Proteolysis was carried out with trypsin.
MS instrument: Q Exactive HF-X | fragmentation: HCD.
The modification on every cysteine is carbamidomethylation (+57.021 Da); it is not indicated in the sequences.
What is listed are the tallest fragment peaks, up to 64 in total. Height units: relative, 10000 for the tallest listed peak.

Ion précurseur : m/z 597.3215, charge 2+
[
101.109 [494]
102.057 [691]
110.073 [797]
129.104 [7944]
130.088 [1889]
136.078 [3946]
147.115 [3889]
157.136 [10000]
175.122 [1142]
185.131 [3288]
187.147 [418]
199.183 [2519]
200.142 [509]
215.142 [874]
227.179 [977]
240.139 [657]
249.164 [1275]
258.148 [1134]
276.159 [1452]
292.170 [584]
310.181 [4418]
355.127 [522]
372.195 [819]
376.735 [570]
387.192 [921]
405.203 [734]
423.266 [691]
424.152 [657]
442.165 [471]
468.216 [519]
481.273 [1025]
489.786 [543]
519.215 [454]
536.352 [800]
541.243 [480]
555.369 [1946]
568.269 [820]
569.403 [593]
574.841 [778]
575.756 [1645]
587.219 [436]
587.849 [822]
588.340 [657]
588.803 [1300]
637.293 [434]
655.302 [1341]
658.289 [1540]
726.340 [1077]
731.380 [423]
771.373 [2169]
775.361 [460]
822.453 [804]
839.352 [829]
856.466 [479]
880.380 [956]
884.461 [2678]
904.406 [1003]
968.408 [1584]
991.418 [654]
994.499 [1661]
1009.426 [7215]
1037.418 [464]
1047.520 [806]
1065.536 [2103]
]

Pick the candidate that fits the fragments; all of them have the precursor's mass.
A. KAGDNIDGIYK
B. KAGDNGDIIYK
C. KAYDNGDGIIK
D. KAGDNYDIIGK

B - KAGDNGDIIYK. Matched b and y ions: 10 for A, 12 for B, 5 for C and 6 for D.

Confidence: high
Peak annotations:
a1: 101.109
y1-H2O: 129.104
y1-NH3: 130.088
Y immonium: 136.078
y1: 147.115
b2: 200.142
b3-NH3: 240.139
y2-H2O: 292.170
y2: 310.181
b4: 372.195
y3: 423.266
y4: 536.352
p-NH3++: 588.803
b7: 658.289
b8: 771.373
y7: 822.453
a9: 856.466
b9: 884.461
y9: 994.499
b10: 1047.520
y10: 1065.536